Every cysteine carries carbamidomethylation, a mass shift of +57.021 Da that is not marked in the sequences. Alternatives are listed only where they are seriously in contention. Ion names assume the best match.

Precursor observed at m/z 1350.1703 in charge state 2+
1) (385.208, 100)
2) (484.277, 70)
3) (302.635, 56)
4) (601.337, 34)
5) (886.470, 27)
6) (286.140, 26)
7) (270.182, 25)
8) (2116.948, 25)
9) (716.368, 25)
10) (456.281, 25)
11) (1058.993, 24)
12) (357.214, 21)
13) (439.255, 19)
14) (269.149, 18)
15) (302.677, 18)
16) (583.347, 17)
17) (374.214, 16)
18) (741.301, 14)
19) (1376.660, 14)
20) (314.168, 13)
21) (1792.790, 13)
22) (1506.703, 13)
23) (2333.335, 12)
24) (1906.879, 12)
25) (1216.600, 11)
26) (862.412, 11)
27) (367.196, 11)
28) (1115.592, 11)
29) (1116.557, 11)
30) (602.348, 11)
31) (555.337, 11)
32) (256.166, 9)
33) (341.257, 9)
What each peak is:
- 374.214: y3
- 601.337: y5
- 716.368: y6
- 886.470: y8
- 1115.592: y10
- 1376.660: y12
- 1792.790: y16
- 1906.879: y18
- 1058.993: y20^2
- 385.208: b4
- 484.277: b5
- 583.347: b6
- 367.196: b4-H2O
- 357.214: a4
- 456.281: a5
- 256.166: internal GVV
- 270.182: internal LGV
- 286.140: internal DLG
Sequence: VDLGVVPLGGTADECTTQGLDNLAQR, 90%
Modifications: only the fixed ones; Cleavages seen: 11 of 25; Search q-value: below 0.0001; Neutral mass: 2698.326 Da; Order taken from the database: V1-G4, P7-L8, T11-E14, C15-T16, T17-Q18, G19-L20, N22-L23, A24-R26

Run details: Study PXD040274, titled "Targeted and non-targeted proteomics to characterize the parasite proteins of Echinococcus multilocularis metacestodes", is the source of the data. Sample origin: Echinococcus multilocularis. Recorded for this sample: material: metacestode vesicle tissue; method: nanoLC C18, Q Exactive, data-dependent label-free. The sample was digested using trypsin. The experiment used HCD for fragmentation.